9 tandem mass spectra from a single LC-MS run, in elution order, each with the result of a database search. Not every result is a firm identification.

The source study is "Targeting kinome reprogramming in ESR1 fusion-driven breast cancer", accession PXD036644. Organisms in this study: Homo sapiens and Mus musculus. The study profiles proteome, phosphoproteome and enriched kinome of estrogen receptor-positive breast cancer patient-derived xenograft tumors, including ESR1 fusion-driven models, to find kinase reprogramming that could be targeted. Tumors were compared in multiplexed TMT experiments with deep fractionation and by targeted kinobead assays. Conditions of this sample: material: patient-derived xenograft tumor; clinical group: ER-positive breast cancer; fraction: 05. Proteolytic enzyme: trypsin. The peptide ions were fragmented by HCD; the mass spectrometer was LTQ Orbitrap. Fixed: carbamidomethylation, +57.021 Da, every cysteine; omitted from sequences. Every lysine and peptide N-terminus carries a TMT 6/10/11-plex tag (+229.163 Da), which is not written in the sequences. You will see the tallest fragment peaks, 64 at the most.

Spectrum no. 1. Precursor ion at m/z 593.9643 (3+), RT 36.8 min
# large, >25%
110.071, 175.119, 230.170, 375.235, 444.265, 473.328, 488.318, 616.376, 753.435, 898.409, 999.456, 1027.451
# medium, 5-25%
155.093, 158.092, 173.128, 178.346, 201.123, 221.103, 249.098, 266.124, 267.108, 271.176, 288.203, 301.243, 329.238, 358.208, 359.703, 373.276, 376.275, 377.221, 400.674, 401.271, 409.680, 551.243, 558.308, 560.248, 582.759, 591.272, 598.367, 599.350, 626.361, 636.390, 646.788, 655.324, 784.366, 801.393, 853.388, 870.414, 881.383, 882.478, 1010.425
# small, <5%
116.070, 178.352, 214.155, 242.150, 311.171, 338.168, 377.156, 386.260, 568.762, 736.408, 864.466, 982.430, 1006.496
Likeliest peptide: VDND(-18.01)ENEHQLSLR
Reliability: 90%
Annotation:
110.071,immonium H
158.092,y1-NH3
173.128,internal-LS-CO
175.119,y1
201.123,internal-LS
214.155,internal-QL-CO
230.170,whole tag
242.150,internal-QL
249.098,internal-EH-H2O
266.124,internal-HQ
267.108,internal-EH
271.176,y2-NH3
288.203,y2
301.243,a1
329.238,b1
358.208,y3-NH3
375.235,y3
377.221,y6 2+
444.265,b2
488.318,y4
558.308,b3
582.759,b8 2+
598.367,y5-H2O
599.350,y5-NH3
616.376,y5
646.788,b9 2+
655.324,b4
736.408,y6-NH3
753.435,y6
784.366,b5
864.466,y7-H2O
870.414,a6
881.383,b6-NH3
882.478,y7
898.409,b6
999.456,a7
1010.425,b7-NH3
1027.451,b7

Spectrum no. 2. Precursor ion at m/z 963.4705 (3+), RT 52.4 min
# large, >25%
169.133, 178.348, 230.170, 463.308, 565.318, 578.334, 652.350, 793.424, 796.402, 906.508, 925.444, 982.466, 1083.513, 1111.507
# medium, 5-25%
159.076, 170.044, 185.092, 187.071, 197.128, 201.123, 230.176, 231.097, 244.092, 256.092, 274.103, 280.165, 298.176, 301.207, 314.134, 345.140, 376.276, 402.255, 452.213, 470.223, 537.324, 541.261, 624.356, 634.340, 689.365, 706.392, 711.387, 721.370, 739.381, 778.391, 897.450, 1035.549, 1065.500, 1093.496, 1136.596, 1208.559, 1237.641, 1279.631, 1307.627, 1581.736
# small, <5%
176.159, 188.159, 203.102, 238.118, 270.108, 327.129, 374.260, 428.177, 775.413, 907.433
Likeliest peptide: ATYSSGEGEPVTGDATTELSQDSK
Reliability: 99%
Annotation:
159.076,internal-TG
169.133,internal-PV-CO
185.092,internal-TT-H2O
187.071,internal-GE
197.128,internal-PV
201.123,internal-VT
203.102,internal-TT
230.170,whole tag
231.097,internal-TE
244.092,internal-QD
256.092,internal-SGE-H2O
274.103,internal-SGE
280.165,internal-PVT-H2O
298.176,internal-PVT
301.207,b1
345.140,internal-TGDA
374.260,a2
376.276,y1
402.255,b2
463.308,y2
470.223,internal-PVTGD
537.324,a3
541.261,internal-PVTGDA
565.318,b3
578.334,y3
624.356,a4
634.340,b4-H2O
652.350,b4
689.365,y4-NH3
706.392,y4
711.387,a5
721.370,b5-H2O
739.381,b5
775.413,y5-H2O
778.391,b6-H2O
793.424,y5
796.402,b6
897.450,a7
906.508,y6
907.433,b7-H2O
925.444,b7
982.466,b8
1035.549,y7
1083.513,a9
1093.496,b9-H2O
1111.507,b9
1136.596,y8
1208.559,b10
1237.641,y9
1279.631,a11
1307.627,b11

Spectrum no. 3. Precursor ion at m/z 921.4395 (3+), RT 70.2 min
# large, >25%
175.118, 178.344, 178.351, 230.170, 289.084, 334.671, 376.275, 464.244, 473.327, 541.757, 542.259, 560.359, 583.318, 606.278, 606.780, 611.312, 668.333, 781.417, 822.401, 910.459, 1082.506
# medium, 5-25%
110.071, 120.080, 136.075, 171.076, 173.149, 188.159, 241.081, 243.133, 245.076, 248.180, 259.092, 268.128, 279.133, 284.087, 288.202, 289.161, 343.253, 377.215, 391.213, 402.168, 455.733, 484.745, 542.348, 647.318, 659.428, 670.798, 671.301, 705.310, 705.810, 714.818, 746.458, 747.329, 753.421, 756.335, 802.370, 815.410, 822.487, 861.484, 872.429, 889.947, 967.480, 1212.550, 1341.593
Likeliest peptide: D(-18.01)HFGLEGDEESTMLEDSVSPK
Reliability: 90%
Annotation:
110.071,immonium H
120.080,immonium F
230.170,whole tag
241.081,internal-EE-H2O
243.133,internal-LE
245.076,internal-DE
259.092,internal-EE
334.671,b4 2+
376.275,y1
391.213,b5 2+
455.733,b6 2+
464.244,b2
473.327,y2
541.757,b8 2+
542.259,b8 2+ isotope
542.348,y3-H2O
560.359,y3
583.318,a3
606.278,b9 2+
611.312,b3
659.428,y4
668.333,b4
670.798,b10 2+
671.301,b10 2+ isotope
705.310,b11-H2O 2+
705.810,b11-H2O 2+ isotope
746.458,y5
753.421,a5
781.417,b5
861.484,y6
910.459,b6
967.480,b7
1082.506,b8

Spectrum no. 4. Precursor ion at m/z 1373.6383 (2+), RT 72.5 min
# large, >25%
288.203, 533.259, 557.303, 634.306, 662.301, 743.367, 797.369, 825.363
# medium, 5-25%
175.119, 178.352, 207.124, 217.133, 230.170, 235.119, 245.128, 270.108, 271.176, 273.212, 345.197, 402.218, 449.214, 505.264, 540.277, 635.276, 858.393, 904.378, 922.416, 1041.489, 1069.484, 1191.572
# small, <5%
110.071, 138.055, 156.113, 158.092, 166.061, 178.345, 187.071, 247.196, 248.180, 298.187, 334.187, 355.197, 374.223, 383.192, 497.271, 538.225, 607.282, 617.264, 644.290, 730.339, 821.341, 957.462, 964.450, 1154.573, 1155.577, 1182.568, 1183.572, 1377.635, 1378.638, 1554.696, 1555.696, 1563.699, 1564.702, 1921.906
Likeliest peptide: DGMEYPFIGEGEPHVDGEPGDLR isolated at M+1
Reliability: 99%
Annotation:
110.071,immonium H
158.092,y1-NH3
175.119,y1
187.071,internal-GE
207.124,internal-PH-CO
217.133,internal-PF-CO
230.170,whole tag
235.119,internal-PH
245.128,internal-PF
270.108,internal-PGD
271.176,y2-NH3
288.203,y2
334.187,internal-PHV
345.197,b1
374.223,a2
383.192,internal-PGDL
402.218,b2
449.214,internal-PHVD
505.264,a3
533.259,b3
540.277,y5-NH3
557.303,y5
634.306,a4
635.276,internal-PHVDGE
644.290,b4-H2O
662.301,b4
743.367,y7
797.369,a5
825.363,b5
858.393,y8
922.416,b6
957.462,y9
1041.489,a7
1069.484,b7
1154.573,a8
1155.577,a8 isotope
1182.568,b8
1183.572,b8 isotope
1191.572,y11
1377.635,y13
1378.638,y13 isotope
1554.696,b12
1555.696,b12 isotope
1563.699,y15
1564.702,y15 isotope

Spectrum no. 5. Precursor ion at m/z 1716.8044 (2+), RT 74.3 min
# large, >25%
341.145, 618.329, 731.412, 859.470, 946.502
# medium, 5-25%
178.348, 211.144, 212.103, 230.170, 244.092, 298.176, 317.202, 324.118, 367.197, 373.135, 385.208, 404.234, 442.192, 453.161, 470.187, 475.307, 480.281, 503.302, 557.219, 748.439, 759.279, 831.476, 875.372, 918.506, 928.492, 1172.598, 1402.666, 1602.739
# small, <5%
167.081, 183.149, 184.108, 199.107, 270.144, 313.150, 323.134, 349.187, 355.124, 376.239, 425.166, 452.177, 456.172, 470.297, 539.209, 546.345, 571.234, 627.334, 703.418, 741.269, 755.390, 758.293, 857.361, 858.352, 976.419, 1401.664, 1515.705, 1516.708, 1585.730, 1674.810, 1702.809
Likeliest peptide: SSVDIQSPEGGDNSVPLSSIEQTPNEESSNV isolated at M+1
Reliability: 75%
Alternatives: SSVDIQSPEGGDN(+0.98)SVPLSSIEQTPNEESSNV [5%]; SSVDIQSPEGGDNSVPLSSIEQ(+0.98)TPNEESSNV [5%]
A deamidated peptide is hard to tell from a heavier isotope of the unmodified one.
Annotation under the best match:
183.149,internal-PL-CO
184.108,internal-PN-CO
199.107,internal-TP
211.144,internal-PL
212.103,internal-PN
230.170,whole tag
244.092,internal-NE
298.176,internal-PLS
313.150,internal-QSP
317.202,b1
323.134,internal-PNE-H2O
341.145,internal-PNE
355.124,internal-NEE-H2O
373.135,internal-NEE
376.239,a2
385.208,internal-PLSS
404.234,b2
442.192,internal-QSPE
456.172,internal-PEGGD
470.187,internal-PNEE
475.307,a3
503.302,b3
557.219,internal-PNEES
618.329,b4
627.334,internal-PLSSIE
703.418,a5
731.412,b5
831.476,a6
857.361,y8-H2O
858.352,y8-NH3
859.470,b6
875.372,y8
918.506,a7
928.492,b7-H2O
946.502,b7
976.419,y9
1172.598,b9
1401.664,b12
1402.666,b12 isotope
1515.705,b13
1516.708,b13 isotope
1602.739,b14

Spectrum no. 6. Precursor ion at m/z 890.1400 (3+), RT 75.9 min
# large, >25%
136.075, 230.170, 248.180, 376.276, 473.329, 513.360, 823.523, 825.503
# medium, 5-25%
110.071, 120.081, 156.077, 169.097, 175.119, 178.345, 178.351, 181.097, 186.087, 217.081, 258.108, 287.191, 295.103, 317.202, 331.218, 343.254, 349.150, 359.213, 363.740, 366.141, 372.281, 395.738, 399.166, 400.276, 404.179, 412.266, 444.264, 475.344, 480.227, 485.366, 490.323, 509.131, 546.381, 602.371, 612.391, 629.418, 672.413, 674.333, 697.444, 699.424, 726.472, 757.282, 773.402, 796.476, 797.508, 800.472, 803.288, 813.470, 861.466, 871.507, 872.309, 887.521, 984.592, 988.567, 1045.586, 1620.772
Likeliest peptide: GLLPSQYGQEVYDTPPM(+15.99)AVK isolated at M+1
Reliability: 85%
Alternatives: GLLPSQYGQEVYDTPP(+15.99)MAVK isolated at M+1 [10%]
These differ only in where the modification sits.
Annotation under the best match:
136.075,immonium Y
230.170,whole tag
287.191,b1
349.150,internal-QYG
363.740,y5-CH4SO 2+
372.281,a2
376.276,y1
395.738,y5 2+
400.276,b2
412.266,y6-CH4SO 2+
444.264,y6 2+
475.344,y2
485.366,a3
513.360,b3
546.381,y3
629.418,y4-CH4SO
697.444,b5
726.472,y5-CH4SO
797.508,a6
823.523,y6-CH4SO
825.503,b6
887.521,y6
988.567,b7
1045.586,b8

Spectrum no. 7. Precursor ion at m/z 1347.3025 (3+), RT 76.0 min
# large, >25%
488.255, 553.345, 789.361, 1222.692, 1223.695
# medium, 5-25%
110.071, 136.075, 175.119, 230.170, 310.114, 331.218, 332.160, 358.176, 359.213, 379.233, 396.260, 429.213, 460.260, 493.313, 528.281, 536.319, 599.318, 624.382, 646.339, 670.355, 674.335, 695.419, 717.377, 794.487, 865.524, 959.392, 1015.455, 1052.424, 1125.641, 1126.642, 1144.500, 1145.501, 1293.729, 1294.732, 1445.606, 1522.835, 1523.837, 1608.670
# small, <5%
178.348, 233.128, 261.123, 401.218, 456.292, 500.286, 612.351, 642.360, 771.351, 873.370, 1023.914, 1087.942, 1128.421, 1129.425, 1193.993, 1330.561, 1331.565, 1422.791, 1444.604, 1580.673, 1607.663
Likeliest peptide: EEWDPEEGEGGYHGDEGAAGTITQAPPYAVAAPPLAR isolated at M+2
Reliability: 95%
Annotation:
110.071,immonium H
136.075,immonium Y
175.119,y1
230.170,whole tag
233.128,internal-PY-CO
261.123,internal-PY
310.114,internal-HGD
331.218,a1
332.160,internal-PYA
358.176,internal-PPY
359.213,b1
379.233,internal-APPL
429.213,internal-APPY
456.292,y4
460.260,a2
488.255,b2
528.281,internal-PPYAV
536.319,y5-NH3
553.345,y5
599.318,internal-PPYAVA
624.382,y6
646.339,a3
674.335,b3
695.419,y7
771.351,b4-H2O
789.361,b4
794.487,y8
865.524,y9
1015.455,b6
1125.641,y11
1126.642,y11 isotope
1144.500,b7
1145.501,b7 isotope
1222.692,y12
1223.695,y12 isotope
1293.729,y13
1294.732,y13 isotope
1330.561,b9
1331.565,b9 isotope
1444.604,b11
1445.606,b11 isotope
1522.835,y15
1523.837,y15 isotope
1607.663,b12
1608.670,b12 isotope

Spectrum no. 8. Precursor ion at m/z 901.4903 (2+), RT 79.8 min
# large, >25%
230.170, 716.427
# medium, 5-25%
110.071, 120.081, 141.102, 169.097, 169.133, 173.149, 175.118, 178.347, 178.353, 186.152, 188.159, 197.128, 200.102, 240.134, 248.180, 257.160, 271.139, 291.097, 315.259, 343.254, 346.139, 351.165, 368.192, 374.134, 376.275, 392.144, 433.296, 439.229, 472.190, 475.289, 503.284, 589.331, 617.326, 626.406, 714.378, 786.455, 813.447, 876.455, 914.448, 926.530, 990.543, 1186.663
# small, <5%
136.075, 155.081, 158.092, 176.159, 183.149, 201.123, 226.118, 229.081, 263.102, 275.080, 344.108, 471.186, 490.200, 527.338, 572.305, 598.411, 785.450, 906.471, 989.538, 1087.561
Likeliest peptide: ICNPVLCPWGK
Reliability: 99%
Annotation:
230.170,whole tag
315.259,a1
343.254,b1
376.275,y1
433.296,y2
475.289,a2
503.284,b2
589.331,a3
617.326,b3
714.378,b4
716.427,y4
785.450,a5
813.447,b5
876.455,y5
926.530,b6
989.538,y6

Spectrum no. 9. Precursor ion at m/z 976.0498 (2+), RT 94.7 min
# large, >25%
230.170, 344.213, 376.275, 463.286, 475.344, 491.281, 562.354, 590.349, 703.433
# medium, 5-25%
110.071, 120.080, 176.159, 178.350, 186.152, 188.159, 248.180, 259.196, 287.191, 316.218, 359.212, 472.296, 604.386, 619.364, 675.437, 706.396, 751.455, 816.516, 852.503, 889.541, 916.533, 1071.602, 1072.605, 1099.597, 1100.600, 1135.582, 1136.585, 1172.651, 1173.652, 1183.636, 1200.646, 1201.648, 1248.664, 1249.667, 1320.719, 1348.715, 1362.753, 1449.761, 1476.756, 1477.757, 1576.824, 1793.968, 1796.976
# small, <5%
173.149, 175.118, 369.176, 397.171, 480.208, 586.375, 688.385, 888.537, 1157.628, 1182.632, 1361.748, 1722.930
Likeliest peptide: GGFVLLD(-18.01)GETFEVK
Reliability: 80%
Alternatives: GGFVLLDGE(-18.01)TFEVK [5%]
These differ only in where the modification sits.
Annotation under the best match:
120.080,immonium F
230.170,whole tag
259.196,a1
287.191,b1
316.218,a2
344.213,b2
376.275,y1
397.171,internal-LD(-18.01)GE
463.286,a3
475.344,y2
491.281,b3
562.354,a4
586.375,y3-H2O
590.349,b4
604.386,y3
675.437,a5
703.433,b5
751.455,y4
816.516,b6
852.503,y5
1071.602,a9
1072.605,a9 isotope
1099.597,b9
1100.600,b9 isotope
1135.582,y8
1172.651,a10
1173.652,a10 isotope
1182.632,b10-H2O
1200.646,b10
1248.664,y9
1249.667,y9 isotope
1361.748,y10
1476.756,b12